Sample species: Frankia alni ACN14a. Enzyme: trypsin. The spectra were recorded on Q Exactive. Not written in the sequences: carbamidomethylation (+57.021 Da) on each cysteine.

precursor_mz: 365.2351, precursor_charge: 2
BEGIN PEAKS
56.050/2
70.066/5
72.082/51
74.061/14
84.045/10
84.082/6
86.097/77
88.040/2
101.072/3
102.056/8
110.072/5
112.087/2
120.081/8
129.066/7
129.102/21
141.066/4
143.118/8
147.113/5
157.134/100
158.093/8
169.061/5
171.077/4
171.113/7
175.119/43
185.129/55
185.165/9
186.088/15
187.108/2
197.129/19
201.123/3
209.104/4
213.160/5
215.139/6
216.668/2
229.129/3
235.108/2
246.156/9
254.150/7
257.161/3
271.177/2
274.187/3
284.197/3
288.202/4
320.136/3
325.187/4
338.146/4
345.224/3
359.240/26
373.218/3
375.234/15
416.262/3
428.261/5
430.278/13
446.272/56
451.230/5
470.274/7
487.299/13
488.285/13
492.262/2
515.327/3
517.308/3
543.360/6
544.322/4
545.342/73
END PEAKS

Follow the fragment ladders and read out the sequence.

At charge 2+, a precursor m/z of 365.2351 gives a neutral mass of 728.456 Da.

Here is the y series, read from the C-terminus and starting from water plus a proton (19.018):
y1 175.119: +156.101 = R
y2 274.187: +99.068 = V
y3 375.234: +101.047 = T
y4 446.272: +71.038 = A
y5 545.342: +99.070 = V
Subtracting the last y ion from MH+: 184.12 = maybe A + L/I; order not shown

The b-ion series, read from the N-terminus, with a start of 1.007 (one proton):
b2 185.129: +184.122 = maybe A + L/I; order not shown
b3 284.197: +99.068 = V

Result: {184.122}VATVR, incomplete where a mass is shown.

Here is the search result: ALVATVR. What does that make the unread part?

Gap 184.122 -> AL (184.121)
Calculated mass 728.454 Da; observed 728.456 Da.

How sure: 98%
Ions assigned: imm V 72.082 | imm T 74.061 | imm L/I 86.097 | imm R-NH3 112.087 | internal VA-CO 143.118 | a2 157.134 | y1-NH3 158.093 | internal VA 171.113 | y1 175.119 | b2 185.129 | internal LV-CO 185.165 | internal TV 201.123 | internal LV 213.160 | y2-NH3 257.161 | y2 274.187 | b3 284.197 | y3 375.234 | y4-H2O 428.261 | y4 446.272 | y5 545.342